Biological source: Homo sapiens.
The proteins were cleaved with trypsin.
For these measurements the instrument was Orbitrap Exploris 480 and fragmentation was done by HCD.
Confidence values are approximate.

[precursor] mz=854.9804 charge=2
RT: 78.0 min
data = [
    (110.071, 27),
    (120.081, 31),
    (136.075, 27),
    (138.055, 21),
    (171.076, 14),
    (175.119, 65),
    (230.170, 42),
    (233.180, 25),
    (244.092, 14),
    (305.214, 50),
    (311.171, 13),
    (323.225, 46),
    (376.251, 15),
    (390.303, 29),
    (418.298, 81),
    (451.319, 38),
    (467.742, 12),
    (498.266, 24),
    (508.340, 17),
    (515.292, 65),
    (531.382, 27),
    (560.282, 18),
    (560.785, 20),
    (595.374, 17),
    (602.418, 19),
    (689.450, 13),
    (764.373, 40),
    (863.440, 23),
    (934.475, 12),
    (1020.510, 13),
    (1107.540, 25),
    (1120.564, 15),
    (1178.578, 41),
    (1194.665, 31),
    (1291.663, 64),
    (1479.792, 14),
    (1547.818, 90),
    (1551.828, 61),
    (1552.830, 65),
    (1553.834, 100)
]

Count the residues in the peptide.
13 amino acid residues.

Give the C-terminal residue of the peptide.
R = arginine.

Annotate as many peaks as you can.
120.08 is immonium F, 175.12 is y1, 305.21 is whole tag, 390.30 is a1, 418.30 is b1, 498.27 is y5-NH3, 515.29 is y5, 531.38 is b2, 602.42 is b3, 689.45 is b4, 1020.51 is y9, 1107.54 is y10, 1178.58 is y11, 1194.67 is b8, 1291.66 is y12

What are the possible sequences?
(tmtpro)-ILASTQFEPTAAR
Match confidence: 99%